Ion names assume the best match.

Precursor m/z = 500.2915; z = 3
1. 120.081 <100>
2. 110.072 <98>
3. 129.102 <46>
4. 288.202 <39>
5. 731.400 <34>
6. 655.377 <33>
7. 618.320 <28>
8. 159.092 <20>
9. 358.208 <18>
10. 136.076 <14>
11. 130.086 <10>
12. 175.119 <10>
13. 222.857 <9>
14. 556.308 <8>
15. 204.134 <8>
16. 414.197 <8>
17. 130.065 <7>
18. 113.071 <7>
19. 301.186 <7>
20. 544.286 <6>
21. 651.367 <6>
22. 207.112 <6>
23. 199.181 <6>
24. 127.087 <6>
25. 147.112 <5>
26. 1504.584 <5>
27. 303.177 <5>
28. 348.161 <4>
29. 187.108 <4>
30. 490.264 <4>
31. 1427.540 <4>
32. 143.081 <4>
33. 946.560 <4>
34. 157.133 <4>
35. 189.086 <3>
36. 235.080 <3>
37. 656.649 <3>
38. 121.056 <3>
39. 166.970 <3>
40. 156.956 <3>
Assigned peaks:
175.119  y1
288.202  y2
414.197  internal ADQV
490.264  y4
556.308  b5
618.320  y5
655.377  b6
731.400  y6
Proposed sequence: KLADQVILQSDLR
Conf.: very strong
PTMs: none; Calculated mass: 1497.8515 Da; Precursor mass error: +0.8 ppm; Share of listed intensity explained: 28%; Bond coverage: 7 of 12; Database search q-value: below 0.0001; Protein: Putative pre-mRNA processing ribonucleoprotein, snoRNA-binding domain (NVIE_017460, A0A060HHE1); Protein's organism: Nitrososphaera viennensis; Precursor neutral mass: 1497.853 Da; Order taken from the database: K1-Q5, S10-D11

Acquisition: The sample was obtained from Nitrososphaera viennensis EN76. Recorded for this sample: strain: EN76; material: cells; treatment: copper limitation (TETA chelator); time: 13 days; extract: TRIzol protein extract. The digest was prepared with trypsin. The peptides were measured on Q Exactive Plus. Where isotope peaks gave a fragment's charge, it was converted to its singly charged m/z.